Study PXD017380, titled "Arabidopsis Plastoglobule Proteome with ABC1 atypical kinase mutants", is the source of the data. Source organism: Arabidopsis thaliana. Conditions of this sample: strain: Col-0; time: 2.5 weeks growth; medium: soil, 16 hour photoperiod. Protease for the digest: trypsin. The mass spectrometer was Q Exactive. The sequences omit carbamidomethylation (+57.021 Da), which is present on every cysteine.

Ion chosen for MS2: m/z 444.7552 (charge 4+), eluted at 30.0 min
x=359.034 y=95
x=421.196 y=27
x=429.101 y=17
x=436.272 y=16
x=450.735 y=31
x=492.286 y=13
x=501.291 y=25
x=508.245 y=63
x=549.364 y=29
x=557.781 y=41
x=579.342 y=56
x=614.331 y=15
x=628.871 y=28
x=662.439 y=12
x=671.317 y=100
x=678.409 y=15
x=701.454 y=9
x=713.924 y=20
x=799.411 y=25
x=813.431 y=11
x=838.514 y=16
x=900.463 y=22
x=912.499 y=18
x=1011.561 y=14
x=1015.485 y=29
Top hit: KHGLILVDTKYEFGR (0.90)
Formula: C82H130N22O22
Precursor error: +10.5 ppm
Intensity explained: 51%
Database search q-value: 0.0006
Measured neutral mass: 1774.992 Da
What each peak is:
671.317	y5
508.245	y4
557.781	y9^2
450.735	y7^2
1015.485	y8
549.364	b5
799.411	y6
900.463	y7
436.272	b4
614.331	y10^2
662.439	b6